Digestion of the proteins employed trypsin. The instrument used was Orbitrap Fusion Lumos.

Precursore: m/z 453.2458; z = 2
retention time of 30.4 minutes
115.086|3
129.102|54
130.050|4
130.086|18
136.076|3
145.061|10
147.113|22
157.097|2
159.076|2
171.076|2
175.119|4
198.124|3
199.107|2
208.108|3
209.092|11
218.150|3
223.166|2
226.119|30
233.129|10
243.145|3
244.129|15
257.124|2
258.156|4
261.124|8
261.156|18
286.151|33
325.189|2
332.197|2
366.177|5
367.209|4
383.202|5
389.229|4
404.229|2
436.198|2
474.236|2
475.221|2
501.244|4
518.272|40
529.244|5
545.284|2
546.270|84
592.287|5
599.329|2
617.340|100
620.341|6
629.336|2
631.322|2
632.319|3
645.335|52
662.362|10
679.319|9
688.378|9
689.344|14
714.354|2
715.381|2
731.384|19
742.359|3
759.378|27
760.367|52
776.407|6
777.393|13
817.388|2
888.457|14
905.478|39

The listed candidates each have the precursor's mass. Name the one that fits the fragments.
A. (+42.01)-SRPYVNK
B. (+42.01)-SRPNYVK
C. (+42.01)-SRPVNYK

A fits best. b and y ions matched: 9 for A, 6 for B and 6 for C.

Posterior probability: 99%
Annotated peaks:
147.113: y1
261.156: y2
620.341: y5
130.050: b1
286.151: b2
383.202: b3
546.270: b4
645.335: b5
759.378: b6
129.102: y1-H2O
130.086: y1-NH3
243.145: y2-H2O
244.129: y2-NH3
366.177: b3-NH3
529.244: b4-NH3
742.359: b6-NH3
258.156: a2
518.272: a4
617.340: a5
731.384: a6
905.478: precursor
474.236: internal-PYVN
136.076: immonium Y